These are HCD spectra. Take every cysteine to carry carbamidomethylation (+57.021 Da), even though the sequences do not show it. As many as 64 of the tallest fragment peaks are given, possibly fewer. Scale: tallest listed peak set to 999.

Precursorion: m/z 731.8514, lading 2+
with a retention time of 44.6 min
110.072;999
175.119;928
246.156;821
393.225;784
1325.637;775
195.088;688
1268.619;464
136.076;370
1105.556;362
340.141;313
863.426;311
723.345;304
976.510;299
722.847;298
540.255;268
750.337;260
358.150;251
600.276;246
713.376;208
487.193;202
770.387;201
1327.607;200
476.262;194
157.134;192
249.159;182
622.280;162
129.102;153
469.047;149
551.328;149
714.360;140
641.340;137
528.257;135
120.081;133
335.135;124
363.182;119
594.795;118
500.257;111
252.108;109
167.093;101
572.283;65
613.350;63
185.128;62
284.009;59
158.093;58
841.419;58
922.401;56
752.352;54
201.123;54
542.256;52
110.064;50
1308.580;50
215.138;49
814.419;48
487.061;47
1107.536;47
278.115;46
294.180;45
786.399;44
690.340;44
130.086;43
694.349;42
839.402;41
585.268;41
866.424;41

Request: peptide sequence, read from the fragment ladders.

With a charge of 2+, the precursor at m/z 731.8514 amounts to 1461.688 Da as a neutral molecule.

From a start of water plus a proton (19.018), the y ions read from the C-terminal end:
y1 175.119: +156.101 = R
y3 363.182: +188.063 = possibly G + M, or S + T (order not shown)
y5 622.280: +259.098 = possibly C(+57.02) + V, or M + Q (order not shown)
y6 750.337: +128.057 = Q
y7 863.426: +113.089 = L/I
y8 976.510: +113.084 = L/I
y9 1105.556: +129.046 = E
y10 1268.619: +163.063 = Y
y11 1325.637: +57.018 = G
Whole peptide (MH+) minus the last y ion: 137.06 = H

b series read N-terminus first; origin at a proton (1.007):
b2 195.088: +194.081 = possibly G + H (order not shown)
b3 358.150: +163.062 = Y
b4 487.193: +129.043 = E
b5 600.276: +113.083 = L/I
b6 713.376: +113.100 = L/I
b7 841.419: +128.043 = Q

Reading, N- to C-terminus: HGYELLQ<gap 259.098><gap 188.063>R (unresolved stretches are given as masses). Each L may be isoleucine.

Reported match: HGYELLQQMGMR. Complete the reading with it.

The gap of 259.098 is QM, calculated 259.099.
The gap of 188.063 is GM, calculated 188.062.
Whole peptide: calculated 1461.686 Da, measured 1461.688.

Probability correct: 99%
Peak identities: 110.072 -> immonium H | 136.076 -> immonium Y | 158.093 -> y1-NH3 | 167.093 -> a2 | 175.119 -> y1 | 195.088 -> b2 | 340.141 -> b3-H2O | 358.150 -> b3 | 363.182 -> y3 | 487.193 -> b4 | 542.256 -> b9-NH3++ | 572.283 -> a5 | 600.276 -> b5 | 622.280 -> y5 | 713.376 -> b6 | 722.847 -> parent-H2O++ | 723.345 -> parent-NH3++ | 750.337 -> y6 | 841.419 -> b7 | 863.426 -> y7 | 976.510 -> y8 | 1105.556 -> y9 | 1268.619 -> y10 | 1325.637 -> y11